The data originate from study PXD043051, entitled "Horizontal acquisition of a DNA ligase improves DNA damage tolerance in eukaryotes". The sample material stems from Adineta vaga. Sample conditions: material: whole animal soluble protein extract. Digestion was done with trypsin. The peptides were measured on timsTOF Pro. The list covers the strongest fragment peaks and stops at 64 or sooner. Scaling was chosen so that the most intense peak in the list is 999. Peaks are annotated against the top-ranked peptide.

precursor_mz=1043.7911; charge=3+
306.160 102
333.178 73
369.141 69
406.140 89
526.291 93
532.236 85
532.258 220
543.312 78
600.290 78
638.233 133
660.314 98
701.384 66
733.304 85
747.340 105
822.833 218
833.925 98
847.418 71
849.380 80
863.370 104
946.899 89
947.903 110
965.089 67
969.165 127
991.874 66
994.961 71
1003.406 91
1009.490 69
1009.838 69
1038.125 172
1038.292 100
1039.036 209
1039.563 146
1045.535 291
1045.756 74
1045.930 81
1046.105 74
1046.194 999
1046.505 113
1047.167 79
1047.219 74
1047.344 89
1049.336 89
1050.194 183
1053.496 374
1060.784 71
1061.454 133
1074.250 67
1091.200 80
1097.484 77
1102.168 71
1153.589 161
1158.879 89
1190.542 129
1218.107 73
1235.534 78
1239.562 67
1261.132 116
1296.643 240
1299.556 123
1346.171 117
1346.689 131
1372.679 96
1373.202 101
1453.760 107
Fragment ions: 306.160 y2 +MR, 532.258 y4 +PE, 660.314 y5 +Q, 747.340 y6 +S, 406.140 b3 +C(+39.99)YV, 638.233 b5 +MT, 1003.406 b8 +IHD, 1235.534 b21 2+, 1299.556 b22 2+ +Q, 733.304 b6-H2O, 1038.125 precursor-NH3 3+
Top candidate: C(+39.99)YVMTIHDIGC(+57.02)SH(+15.99)SVFTEFVSQPEMR - 30%